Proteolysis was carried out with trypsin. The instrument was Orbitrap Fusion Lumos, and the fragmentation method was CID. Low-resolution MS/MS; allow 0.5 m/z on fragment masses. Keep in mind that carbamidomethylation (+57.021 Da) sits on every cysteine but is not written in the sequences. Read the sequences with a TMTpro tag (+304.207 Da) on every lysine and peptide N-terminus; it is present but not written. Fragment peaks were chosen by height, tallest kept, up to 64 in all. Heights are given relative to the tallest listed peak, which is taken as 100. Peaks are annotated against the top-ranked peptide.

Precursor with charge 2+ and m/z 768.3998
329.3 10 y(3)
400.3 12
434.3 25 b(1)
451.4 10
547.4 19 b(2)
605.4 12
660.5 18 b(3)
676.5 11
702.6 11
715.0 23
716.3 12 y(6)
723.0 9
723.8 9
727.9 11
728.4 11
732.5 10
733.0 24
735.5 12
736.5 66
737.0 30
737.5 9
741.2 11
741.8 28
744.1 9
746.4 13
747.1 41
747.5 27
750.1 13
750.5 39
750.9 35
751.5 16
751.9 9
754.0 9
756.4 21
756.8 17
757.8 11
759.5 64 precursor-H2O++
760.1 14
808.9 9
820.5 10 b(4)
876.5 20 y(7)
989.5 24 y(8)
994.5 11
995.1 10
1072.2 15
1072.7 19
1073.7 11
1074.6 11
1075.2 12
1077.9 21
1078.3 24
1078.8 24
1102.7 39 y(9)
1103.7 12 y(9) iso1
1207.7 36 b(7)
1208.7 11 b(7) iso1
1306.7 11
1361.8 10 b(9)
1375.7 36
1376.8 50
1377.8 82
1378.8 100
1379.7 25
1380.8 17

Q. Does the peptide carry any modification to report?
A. The answer is no.

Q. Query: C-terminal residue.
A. Arginine, symbol R.

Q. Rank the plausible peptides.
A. EIICSWNPGR
Chance of being right: 99%
Alternative assignments: n/a